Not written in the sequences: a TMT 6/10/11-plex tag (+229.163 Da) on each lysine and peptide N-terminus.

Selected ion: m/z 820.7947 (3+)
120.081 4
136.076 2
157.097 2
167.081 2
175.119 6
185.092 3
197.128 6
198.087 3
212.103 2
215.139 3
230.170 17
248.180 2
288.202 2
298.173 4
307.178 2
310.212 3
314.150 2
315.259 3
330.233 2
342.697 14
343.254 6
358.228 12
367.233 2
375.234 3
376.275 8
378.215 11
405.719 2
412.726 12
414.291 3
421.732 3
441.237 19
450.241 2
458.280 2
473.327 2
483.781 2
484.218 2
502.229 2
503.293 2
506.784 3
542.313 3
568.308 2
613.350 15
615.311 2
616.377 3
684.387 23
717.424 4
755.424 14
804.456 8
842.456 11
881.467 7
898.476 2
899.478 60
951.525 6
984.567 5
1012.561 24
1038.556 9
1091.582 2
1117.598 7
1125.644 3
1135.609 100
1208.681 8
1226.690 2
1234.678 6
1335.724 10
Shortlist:
#1 QPSAAASGLLTVPSFSTLQSLR - 0.99
PTMs: only the fixed ones
Chemical formula: C106[13C]4H183N28[15N]O34
Error: +1.5 ppm
Bond coverage: 20 of 21
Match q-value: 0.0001
From protein: Uncharacterized protein DmX (Rbcn-3A, Q24593)
Residues: 1374-1395
Taxon: Drosophila melanogaster
Precursor neutral mass: 2459.362 Da
Order not fixed by the main ion series: P2-S3
Ions assigned:
120.081 4 imm. F
136.076 2 ?
157.097 2 int. PS-CO
167.081 2 int. PS-H2O
175.119 6 y1
185.092 3 int. PS
197.128 6 int. VP
198.087 3 ?
212.103 2 ?
215.139 3 int. LT
230.170 17 whole tag
248.180 2 ?
288.202 2 y2
298.173 4 int. TVP
307.178 2 ?
310.212 3 ?
314.150 2 ?
315.259 3 ?
330.233 2 a1
342.697 14 ?
343.254 6 ?
358.228 12 b1
367.233 2 ?
375.234 3 y3
376.275 8 ?
378.215 11 ?
405.719 2 ?
412.726 12 ?
414.291 3 ?
421.732 3 ?
441.237 19 ?
450.241 2 ?
458.280 2 ?
473.327 2 ?
483.781 2 ?
484.218 2 ?
502.229 2 ?
503.293 2 y4
506.784 3 ?
542.313 3 b3
568.308 2 y10++
613.350 15 b4
615.311 2 ?
616.377 3 y5
684.387 23 b5
717.424 4 y6
755.424 14 b6
804.456 8 y7
842.456 11 b7
881.467 7 b8-H2O
898.476 2 ?
899.478 60 b8
951.525 6 y8
984.567 5 a9
1012.561 24 b9
1038.556 9 y9
1091.582 2 ?
1117.598 7 y10-H2O
1125.644 3 b10
1135.609 100 y10
1208.681 8 b11-H2O
1226.690 2 b11
1234.678 6 y11
1335.724 10 y12

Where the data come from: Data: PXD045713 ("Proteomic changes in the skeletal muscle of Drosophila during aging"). Taxon: Drosophila melanogaster. Recorded for this sample: run type: fraction series; strain: w1118; material: thorax (skeletal muscle), male; mixed conditions: age 1 week and 8 weeks; fraction: 6. Enzymatic digestion was performed using trypsin. Mass spectrometer Orbitrap Fusion, fragmentation HCD.